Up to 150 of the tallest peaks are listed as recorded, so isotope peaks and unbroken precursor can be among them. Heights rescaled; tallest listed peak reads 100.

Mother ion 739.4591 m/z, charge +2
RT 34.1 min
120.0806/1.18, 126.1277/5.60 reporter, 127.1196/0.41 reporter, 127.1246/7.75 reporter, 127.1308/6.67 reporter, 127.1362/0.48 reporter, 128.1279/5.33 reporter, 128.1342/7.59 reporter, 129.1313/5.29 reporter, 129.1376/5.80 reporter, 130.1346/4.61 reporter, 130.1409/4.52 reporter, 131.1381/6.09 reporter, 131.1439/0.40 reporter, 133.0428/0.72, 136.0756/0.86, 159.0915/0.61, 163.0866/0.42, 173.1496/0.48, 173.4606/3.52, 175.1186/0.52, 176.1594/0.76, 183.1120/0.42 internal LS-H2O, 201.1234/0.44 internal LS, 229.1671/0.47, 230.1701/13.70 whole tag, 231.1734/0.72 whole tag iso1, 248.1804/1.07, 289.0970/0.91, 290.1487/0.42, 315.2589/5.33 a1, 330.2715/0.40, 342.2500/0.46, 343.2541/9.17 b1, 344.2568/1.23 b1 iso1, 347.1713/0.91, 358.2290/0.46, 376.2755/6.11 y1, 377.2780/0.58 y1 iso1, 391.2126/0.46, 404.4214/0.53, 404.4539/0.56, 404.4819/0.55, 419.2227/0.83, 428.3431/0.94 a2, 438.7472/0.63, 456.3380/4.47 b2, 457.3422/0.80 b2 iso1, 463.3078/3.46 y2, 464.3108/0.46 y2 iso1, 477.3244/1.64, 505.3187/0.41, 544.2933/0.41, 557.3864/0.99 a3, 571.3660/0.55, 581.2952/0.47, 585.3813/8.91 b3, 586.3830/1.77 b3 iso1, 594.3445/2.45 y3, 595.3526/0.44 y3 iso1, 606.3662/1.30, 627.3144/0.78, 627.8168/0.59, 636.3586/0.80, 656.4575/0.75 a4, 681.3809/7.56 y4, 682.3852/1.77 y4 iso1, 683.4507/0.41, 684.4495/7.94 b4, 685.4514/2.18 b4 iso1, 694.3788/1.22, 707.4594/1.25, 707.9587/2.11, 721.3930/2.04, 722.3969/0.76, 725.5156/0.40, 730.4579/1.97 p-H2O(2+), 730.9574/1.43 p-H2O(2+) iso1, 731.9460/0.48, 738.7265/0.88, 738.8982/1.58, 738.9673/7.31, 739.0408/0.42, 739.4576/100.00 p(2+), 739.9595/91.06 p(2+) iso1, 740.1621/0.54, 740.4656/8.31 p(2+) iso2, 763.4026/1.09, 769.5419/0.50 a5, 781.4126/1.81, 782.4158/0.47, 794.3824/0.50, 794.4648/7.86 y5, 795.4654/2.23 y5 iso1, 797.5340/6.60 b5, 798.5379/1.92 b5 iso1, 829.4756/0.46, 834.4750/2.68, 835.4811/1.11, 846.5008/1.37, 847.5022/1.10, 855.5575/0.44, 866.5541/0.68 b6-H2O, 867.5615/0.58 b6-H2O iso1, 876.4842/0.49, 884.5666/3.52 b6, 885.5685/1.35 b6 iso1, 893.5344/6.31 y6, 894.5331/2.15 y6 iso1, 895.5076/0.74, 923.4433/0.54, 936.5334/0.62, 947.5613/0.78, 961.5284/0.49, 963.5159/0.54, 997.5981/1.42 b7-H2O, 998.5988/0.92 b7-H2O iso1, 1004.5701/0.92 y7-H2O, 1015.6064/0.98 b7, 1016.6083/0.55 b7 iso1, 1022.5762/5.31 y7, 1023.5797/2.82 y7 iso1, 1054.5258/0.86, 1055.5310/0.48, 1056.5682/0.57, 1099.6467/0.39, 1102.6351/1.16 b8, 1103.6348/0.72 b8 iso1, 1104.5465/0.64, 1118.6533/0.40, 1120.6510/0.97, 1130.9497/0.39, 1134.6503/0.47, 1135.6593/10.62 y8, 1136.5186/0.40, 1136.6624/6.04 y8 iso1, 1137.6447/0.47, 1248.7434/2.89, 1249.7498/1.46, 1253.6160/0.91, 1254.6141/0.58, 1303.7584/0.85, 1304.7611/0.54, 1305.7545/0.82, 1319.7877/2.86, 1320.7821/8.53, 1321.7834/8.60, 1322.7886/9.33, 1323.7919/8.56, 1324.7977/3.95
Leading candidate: [TMT6plex]-ILEVLSMSK[TMT6plex]
How sure: 99%
Other candidates: none found
Calculated mass: 1476.8991 Da; Intensity explained: 78%; Protein's organism: Homo sapiens; Observed mass: 1476.904 Da

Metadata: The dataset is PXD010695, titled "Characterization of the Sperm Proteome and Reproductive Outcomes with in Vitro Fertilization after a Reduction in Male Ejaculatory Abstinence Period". Organism of origin: Homo sapiens. Conditions of this sample: material: sperm from semen; clinical group: normal. Cleaved with trypsin. Fragmentation: HCD; instrument: Orbitrap Fusion.